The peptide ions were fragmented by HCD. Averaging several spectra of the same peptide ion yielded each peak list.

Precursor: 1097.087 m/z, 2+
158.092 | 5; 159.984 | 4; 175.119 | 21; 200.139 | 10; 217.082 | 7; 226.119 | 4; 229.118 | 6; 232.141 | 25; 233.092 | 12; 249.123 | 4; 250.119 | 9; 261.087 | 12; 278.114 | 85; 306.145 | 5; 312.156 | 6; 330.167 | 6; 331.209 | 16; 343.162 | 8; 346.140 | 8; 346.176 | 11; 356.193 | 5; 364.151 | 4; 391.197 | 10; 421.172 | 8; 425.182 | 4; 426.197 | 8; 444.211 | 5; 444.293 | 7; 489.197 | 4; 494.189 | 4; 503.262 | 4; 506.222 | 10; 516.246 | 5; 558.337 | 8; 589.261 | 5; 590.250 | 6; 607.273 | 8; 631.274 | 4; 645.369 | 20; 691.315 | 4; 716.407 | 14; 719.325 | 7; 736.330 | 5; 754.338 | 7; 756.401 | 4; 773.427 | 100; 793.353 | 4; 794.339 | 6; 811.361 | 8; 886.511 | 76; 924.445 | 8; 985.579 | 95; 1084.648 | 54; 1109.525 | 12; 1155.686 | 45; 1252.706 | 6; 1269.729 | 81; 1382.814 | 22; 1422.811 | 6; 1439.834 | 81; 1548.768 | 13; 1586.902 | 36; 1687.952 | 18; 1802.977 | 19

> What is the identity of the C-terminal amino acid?
R (arginine).

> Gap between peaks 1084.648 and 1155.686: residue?
Taking the difference yields 71.038, in agreement with alanine (A), residue mass 71.037.

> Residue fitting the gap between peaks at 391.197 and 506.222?
Peak-to-peak difference 115.025; matches aspartate (D), residue mass 115.027.

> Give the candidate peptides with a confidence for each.
YNIDTFGLNAVVIGASNIVGR [confident, 99%]

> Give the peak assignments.
* 158.092 = y1-NH3
* 175.119 = y1
* 217.082 = int. DT
* 229.118 = int. ID
* 232.141 = y2
* 249.123 = int. TF
* 250.119 = a2
* 261.087 = b2-NH3
* 278.114 = b2
* 306.145 = int. TFG
* 312.156 = int. IDT-H2O
* 330.167 = int. IDT
* 331.209 = y3
* 343.162 = int. NID
* 346.140 = int. DTF-H2O
* 356.193 = int. GLNA
* 364.151 = int. DTF
* 391.197 = b3
* 421.172 = int. DTFG
* 444.211 = int. NIDT
* 444.293 = y4
* 489.197 = b4-NH3
* 506.222 = b4
* 558.337 = y5
* 589.261 = b5-H2O
* 590.250 = b5-NH3
* 607.273 = b5
* 645.369 = y6
* 716.407 = y7
* 736.330 = b6-H2O
* 754.338 = b6
* 756.401 = y8-NH3
* 773.427 = y8
* 793.353 = b7-H2O
* 794.339 = b7-NH3
* 811.361 = b7
* 886.511 = y9
* 924.445 = b8
* 985.579 = y10
* 1084.648 = y11
* 1109.525 = b10
* 1155.686 = y12
* 1252.706 = y13-NH3
* 1269.729 = y13
* 1382.814 = y14
* 1422.811 = y15-NH3
* 1439.834 = y15
* 1586.902 = y16
* 1687.952 = y17
* 1802.977 = y18

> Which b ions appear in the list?
b2, b3, b4, b5, b6, b7, b8 and b10.